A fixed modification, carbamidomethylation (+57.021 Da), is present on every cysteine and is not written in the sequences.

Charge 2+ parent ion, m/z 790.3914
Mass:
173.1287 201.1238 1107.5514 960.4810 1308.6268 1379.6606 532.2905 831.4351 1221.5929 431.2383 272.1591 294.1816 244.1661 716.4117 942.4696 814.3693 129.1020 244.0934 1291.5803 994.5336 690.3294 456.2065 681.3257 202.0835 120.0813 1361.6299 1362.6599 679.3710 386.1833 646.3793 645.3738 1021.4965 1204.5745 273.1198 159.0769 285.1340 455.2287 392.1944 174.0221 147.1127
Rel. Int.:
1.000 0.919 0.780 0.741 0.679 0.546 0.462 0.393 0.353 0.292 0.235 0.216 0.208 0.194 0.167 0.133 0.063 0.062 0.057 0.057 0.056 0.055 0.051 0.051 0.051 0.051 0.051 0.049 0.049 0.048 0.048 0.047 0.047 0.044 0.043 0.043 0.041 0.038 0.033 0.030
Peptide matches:
#1 SLASNFEDAITHFK (0.99)
Monoisotopic mass: 1578.7678 Da | Matched intensity: 93% | Bond coverage: 12 of 13 | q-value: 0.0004 | Source protein: Nuclear autoantigenic sperm protein (LOC113494711, A0A7E5VL75) | Location: 260-273 | Specificity: one end was not made by the enzyme
Matched peaks: 173.1287 (a2); 201.1238 (b2); 1107.5514 (y9); 960.4810 (y8); 1308.6268 (y11); 1379.6606 (y12); 532.2905 (y4); 831.4351 (y7); 1221.5929 (y10); 431.2383 (y3); 272.1591 (b3); 294.1816 (y2); 244.1661 (a3); 716.4117 (y6); 942.4696 (y8-18); 129.1020 (y1-18); 690.3294 (y12(2+)); 456.2065 (b5-17); 681.3257 (y12-18(2+)); 202.0835 (int SN); 120.0813 (imm. F); 386.1833 (int THF); 645.3738 (y5); 1204.5745 (y10-17); 273.1198 (int ASN); 159.0769 (int AS); 285.1340 (int HF); 455.2287 (b5-18); 147.1127 (y1)

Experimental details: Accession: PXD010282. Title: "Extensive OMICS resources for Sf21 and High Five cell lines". The study covers Spodoptera frugiperda and Trichoplusia ni. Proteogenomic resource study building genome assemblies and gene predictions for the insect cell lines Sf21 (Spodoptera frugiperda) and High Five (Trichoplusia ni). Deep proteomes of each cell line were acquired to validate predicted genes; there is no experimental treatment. The sample: strain: High Five; material: cells; extract: tryptic peptides, high pH reversed-phase prefractionated; method: MaxQuant Andromeda peak list, HCD FTMS. Protease: trypsin. Note that fragments of known charge are reported as if singly charged.